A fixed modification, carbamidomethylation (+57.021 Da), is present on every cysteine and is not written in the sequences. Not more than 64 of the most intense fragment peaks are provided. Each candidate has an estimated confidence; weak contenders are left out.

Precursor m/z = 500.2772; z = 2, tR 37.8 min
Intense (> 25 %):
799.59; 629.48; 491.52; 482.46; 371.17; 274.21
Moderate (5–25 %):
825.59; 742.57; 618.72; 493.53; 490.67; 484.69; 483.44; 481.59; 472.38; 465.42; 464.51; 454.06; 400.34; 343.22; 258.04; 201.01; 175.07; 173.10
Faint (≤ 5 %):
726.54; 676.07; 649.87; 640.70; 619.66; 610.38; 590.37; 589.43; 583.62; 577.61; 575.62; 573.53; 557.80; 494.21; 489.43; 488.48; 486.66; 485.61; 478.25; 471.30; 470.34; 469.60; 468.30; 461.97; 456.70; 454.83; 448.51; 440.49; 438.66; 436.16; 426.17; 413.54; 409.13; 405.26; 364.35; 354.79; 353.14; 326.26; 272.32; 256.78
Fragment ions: 173.10 a2, 175.07 y1, 201.01 b2, 258.04 b3, 274.21 y2, 343.22 a4, 371.17 b4, 491.52 parent-H2O^2, 629.48 y5, 726.54 b7, 742.57 y6, 799.59 y7, 825.59 b8
ID: SLGIEPEVR (prob. 99%)
Modifications: none; Matched intensity: 58%; Backbone bonds with an ion: 5 of 8; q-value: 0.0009; Protein: ATP-dependent DEAD/H RNA helicase, putative (Tb03.48O8.220, Q582X2); Protein positions: 367-375; Taxon: Trypanosoma brucei; Order taken from the database: S1-L2, E5-E7

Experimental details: The origin of the sample is Trypanosoma brucei. Experimental condition: material: bloodstream-form cells, affinity-purified protein complexes; extract: tandem affinity purification eluate. Digestion enzyme: trypsin. Instrument = LTQ Orbitrap; fragmentation = CID. Fragment m/z values are accurate only to about 0.5.